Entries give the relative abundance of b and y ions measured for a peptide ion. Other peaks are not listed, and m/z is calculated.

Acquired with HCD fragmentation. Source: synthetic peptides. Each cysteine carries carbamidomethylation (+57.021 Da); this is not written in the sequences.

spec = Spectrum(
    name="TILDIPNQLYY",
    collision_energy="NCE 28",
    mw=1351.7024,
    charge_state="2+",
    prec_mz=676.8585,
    peaks=[(182.081, 67, "y(1)"), (215.139, 75, "b(2)"), (328.223, 17, "b(3)"), (345.145, 100, "y(2)"), (443.250, 93, "b(4)"), (458.229, 3, "y(3)"), (556.334, 39, "b(5)"), (586.287, 7, "y(4)"), (653.387, 6, "b(6)"), (767.430, 6, "b(7)"), (797.383, 92, "y(6)"), (895.488, 87, "b(8)"), (910.467, 8, "y(7)"), (1008.572, 65, "b(9)"), (1171.636, 6, "b(10)")]
)

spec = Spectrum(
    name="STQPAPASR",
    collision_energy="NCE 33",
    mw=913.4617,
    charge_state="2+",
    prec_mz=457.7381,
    peaks=[(175.119, 19, "y(1)"), (189.087, 4, "b(2)"), (215.624, 8, "y(4)²⁺"), (251.143, 1, "y(5)²⁺"), (262.151, 2, "y(2)"), (299.669, 2, "y(6)²⁺"), (333.188, 2, "y(3)"), (430.241, 17, "y(4)"), (501.278, 10, "y(5)"), (598.331, 100, "y(6)"), (726.389, 6, "y(7)")]
)

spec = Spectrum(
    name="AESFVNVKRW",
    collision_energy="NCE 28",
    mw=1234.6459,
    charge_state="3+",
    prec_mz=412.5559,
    peaks=[(201.087, 28, "b(2)"), (205.097, 39, "y(1)"), (288.119, 2, "b(3)"), (351.706, 14, "y(5)²⁺"), (361.198, 10, "y(2)"), (401.240, 34, "y(6)²⁺"), (474.774, 23, "y(7)²⁺"), (489.293, 16, "y(3)"), (518.290, 100, "y(8)²⁺"), (582.812, 22, "y(9)²⁺"), (588.362, 14, "y(4)"), (702.405, 40, "y(5)"), (801.473, 25, "y(6)")]
)

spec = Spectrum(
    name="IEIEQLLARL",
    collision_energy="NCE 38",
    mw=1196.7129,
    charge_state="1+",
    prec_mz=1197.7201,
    peaks=[(243.134, 59, "b(2)"), (288.203, 5, "y(2)"), (356.218, 21, "b(3)"), (359.240, 9, "y(3)"), (472.324, 6, "y(4)"), (485.261, 16, "b(4)"), (613.319, 30, "b(5)"), (713.467, 21, "y(6)"), (726.403, 16, "b(6)"), (842.509, 9, "y(7)"), (955.594, 17, "y(8)"), (1066.625, 7, "b(9)"), (1084.636, 100, "y(9)")]
)

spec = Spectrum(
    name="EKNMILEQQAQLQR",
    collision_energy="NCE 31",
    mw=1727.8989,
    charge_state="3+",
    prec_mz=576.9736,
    peaks=[(175.119, 25, "y(1)"), (303.178, 19, "y(2)"), (308.182, 3, "y(5)²⁺"), (372.188, 10, "b(3)"), (416.262, 29, "y(3)"), (429.723, 4, "b(7)²⁺"), (503.228, 8, "b(4)"), (544.320, 48, "y(4)"), (557.304, 6, "y(9)²⁺"), (615.357, 100, "y(5)"), (729.396, 24, "b(6)"), (743.416, 67, "y(6)"), (800.435, 4, "y(13)²⁺"), (858.439, 17, "b(7)"), (871.474, 27, "y(7)"), (986.498, 5, "b(8)"), (1000.517, 4, "y(8)")]
)

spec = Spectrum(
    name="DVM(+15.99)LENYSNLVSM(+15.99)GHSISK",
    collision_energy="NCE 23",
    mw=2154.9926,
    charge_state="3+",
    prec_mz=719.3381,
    peaks=[(147.113, 1, "y(1)"), (215.103, 17, "b(2)"), (234.145, 2, "y(2)"), (362.138, 51, "b(3)"), (388.192, 2, "y(7)²⁺"), (431.708, 4, "y(8)²⁺"), (434.261, 2, "y(4)"), (475.222, 14, "b(4)"), (481.242, 2, "y(9)²⁺"), (594.806, 2, "y(11)²⁺"), (604.265, 8, "b(5)"), (628.341, 1, "y(6)"), (638.322, 12, "y(12)²⁺"), (719.853, 100, "y(13)²⁺"), (776.875, 43, "y(14)²⁺"), (841.396, 71, "y(15)²⁺"), (862.409, 12, "y(8)"), (881.371, 2, "b(7)"), (897.938, 94, "y(16)²⁺"), (961.477, 6, "y(9)"), (971.456, 67, "y(17)²⁺")]
)

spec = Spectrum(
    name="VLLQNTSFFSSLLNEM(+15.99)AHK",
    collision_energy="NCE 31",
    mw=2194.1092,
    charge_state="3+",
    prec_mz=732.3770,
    peaks=[(147.113, 11, "y(1)"), (213.160, 100, "b(2)"), (284.172, 11, "y(2)"), (326.244, 13, "b(3)"), (355.209, 6, "y(3)"), (373.169, 2, "y(6)²⁺"), (429.711, 5, "y(7)²⁺"), (454.302, 4, "b(4)"), (486.253, 4, "y(8)²⁺"), (502.244, 7, "y(4)"), (529.769, 4, "y(9)²⁺"), (573.285, 9, "y(10)²⁺"), (631.287, 10, "y(5)"), (646.819, 14, "y(11)²⁺"), (720.353, 7, "y(12)²⁺"), (745.330, 40, "y(6)"), (763.869, 9, "y(13)²⁺"), (814.393, 11, "y(14)²⁺"), (858.414, 39, "y(7)"), (871.414, 32, "y(15)²⁺"), (903.493, 8, "b(8)"), (935.444, 16, "y(16)²⁺"), (971.498, 18, "y(8)"), (991.986, 12, "y(17)²⁺"), (1048.528, 4, "y(18)²⁺"), (1058.530, 23, "y(9)"), (1145.562, 38, "y(10)"), (1292.630, 23, "y(11)"), (1439.699, 9, "y(12)"), (1526.731, 9, "y(13)"), (1627.778, 3, "y(14)"), (1741.821, 3, "y(15)")]
)